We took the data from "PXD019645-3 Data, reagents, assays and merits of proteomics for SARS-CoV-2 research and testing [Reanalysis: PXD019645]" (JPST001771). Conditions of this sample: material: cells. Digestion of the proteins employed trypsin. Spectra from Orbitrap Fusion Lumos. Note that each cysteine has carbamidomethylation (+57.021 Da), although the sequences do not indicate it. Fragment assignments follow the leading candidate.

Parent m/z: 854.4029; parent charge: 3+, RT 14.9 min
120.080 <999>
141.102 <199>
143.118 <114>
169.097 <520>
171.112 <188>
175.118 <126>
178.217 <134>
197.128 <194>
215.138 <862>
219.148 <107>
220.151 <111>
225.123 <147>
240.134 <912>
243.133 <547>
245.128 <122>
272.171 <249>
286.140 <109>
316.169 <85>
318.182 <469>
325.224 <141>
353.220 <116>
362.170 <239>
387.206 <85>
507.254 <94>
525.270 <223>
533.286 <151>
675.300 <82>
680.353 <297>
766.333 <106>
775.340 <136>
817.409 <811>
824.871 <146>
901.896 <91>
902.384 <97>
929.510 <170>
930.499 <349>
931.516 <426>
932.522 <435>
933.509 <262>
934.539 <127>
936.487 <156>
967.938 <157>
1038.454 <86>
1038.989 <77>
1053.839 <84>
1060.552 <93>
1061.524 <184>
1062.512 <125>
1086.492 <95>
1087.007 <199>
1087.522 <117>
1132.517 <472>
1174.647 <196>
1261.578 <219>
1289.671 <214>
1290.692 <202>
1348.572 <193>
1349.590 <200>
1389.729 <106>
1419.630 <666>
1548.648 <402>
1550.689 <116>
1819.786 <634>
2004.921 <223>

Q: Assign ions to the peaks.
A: y1+ +R (175.118) | y2+ +P (272.171) | y4+ +FN (533.286) | y5+ +F (680.353) | y6+ +H (817.409) | y9+ +AED (1132.517) | y10+ +E (1261.578) | y11+ +S (1348.572) | y12+ +A (1419.630) | y13+ +E (1548.648) | y16+ +GDV (1819.786) | y20++ (1086.492) | b2+ +EL (243.133) | y13-NH3++ (766.333) | y16-NH3++ (901.896) | b2-H2O+ (225.123) | a2+ (215.138) | internal PA-CO (141.102) | internal LG-CO (143.118) | internal PA (169.097) | internal LG (171.112) | internal PAA (240.134) | internal FP (245.128) | internal LGD (286.140) | internal PAAL (353.220) | internal PAALGD (525.270) | imm. F (120.080)

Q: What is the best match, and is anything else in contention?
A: ELFPAALGDVEASEAEDHFFNPR
Confidence in the match: secure

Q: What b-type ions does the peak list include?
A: b2.

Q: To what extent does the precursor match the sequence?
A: The theoretical m/z is 854.4030, which gives an error of -0.1 ppm.

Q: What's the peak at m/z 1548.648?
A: Ion y13+ is the peak at m/z 1548.648: the last 13 residues (EASEAEDHFFNPR), charge 1+.